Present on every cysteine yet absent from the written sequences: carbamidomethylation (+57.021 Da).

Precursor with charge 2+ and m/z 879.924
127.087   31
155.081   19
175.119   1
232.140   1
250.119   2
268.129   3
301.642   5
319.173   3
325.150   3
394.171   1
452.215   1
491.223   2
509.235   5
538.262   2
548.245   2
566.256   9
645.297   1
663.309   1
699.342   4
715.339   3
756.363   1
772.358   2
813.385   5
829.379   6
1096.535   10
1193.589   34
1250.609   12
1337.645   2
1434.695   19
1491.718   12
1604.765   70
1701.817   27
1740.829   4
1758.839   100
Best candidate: GPP(+15.99)GPSGPP(+15.99)GLGGPPGESGR (uncertain) / GPP(+15.99)GPSGPPGLGGPP(+15.99)GESGR (outside chance)
Annotated peaks for the first candidate: 175.119: y1, 232.140: y2, 319.173: y3, 699.342: y7, 756.363: y8, 813.385: y9, 1096.535: y12, 1193.589: y13, 1250.609: y14, 1337.645: y15, 1434.695: y16, 1491.718: y17, 1604.765: y18, 1701.817: y19, 155.081: b2, 268.129: b3, 325.150: b4, 509.235: b6, 566.256: b7, 663.309: b8, 250.119: b3-H2O, 491.223: b6-H2O, 548.245: b7-H2O, 645.297: b8-H2O, 127.087: a2, 538.262: a7, 1758.839: precursor, 452.215: internal-PP(+15.99)GPS

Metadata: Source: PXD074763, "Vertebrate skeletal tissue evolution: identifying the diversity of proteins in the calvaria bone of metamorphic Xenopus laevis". The sample under study is from Xenopus laevis. Experimental condition: material: calvaria bone (frontoparietal); time: stage NF60 (metamorphic tadpole). enzyme=trypsin. These spectra were measured on Q Exactive HF-X. Peaks come from MaxQuant's processed lists, in which most multiply charged fragments are given as 1+.